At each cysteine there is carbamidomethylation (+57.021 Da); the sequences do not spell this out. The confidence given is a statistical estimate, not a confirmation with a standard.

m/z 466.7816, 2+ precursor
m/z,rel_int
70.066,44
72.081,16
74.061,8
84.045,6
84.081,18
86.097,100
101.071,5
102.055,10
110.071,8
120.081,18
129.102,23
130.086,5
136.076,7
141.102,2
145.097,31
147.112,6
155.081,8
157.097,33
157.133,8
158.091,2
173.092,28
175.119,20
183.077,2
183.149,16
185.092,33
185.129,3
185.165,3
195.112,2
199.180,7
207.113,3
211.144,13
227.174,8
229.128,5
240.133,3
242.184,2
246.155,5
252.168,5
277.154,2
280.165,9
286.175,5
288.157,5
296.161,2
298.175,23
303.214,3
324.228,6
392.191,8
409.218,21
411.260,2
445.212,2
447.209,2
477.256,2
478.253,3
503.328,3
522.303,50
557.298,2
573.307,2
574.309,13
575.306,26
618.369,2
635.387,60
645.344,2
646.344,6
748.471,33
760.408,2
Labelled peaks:
- 86.097: imm(L/I)
- 635.387: y5
- 522.303: y4
- 70.066: imm(P)
- 748.471: y6
- 157.097: a2
- 185.092: b2
- 298.175: b3
- 409.218: y3
- 175.119: y1
- 183.149: internal PL-CO
- 211.144: internal PL
- 280.165: b3-H2O
- 392.191: y3-NH3
- 227.174: internal LL
- 199.180: internal LL-CO
- 136.076: imm(Y)
- 324.228: internal PLL
- 229.128: y2-NH3
- 246.155: y2
- 411.260: b4
- 158.091: y1-NH3
- 277.154: internal IY
Interpretation: SPLLIYAR
Confidence: 99%
Not ruled out: none close
PTMs: none | Monoisotopic mass: 931.5491 Da | Precursor error: -0.5 ppm | Explained intensity: 63% | Bonds covered: 6 of 7 | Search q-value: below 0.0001 | Protein: Uncharacterized protein (DPMN_039097, A0A9D4RP99) | Organism: Dreissena polymorpha | Residues whose order the peaks leave open: S1-P2

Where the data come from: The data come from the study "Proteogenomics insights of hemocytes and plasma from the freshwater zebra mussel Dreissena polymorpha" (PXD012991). organism=Dreissena polymorpha. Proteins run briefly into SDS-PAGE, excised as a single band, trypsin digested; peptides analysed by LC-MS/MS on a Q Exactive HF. Digested with trypsin.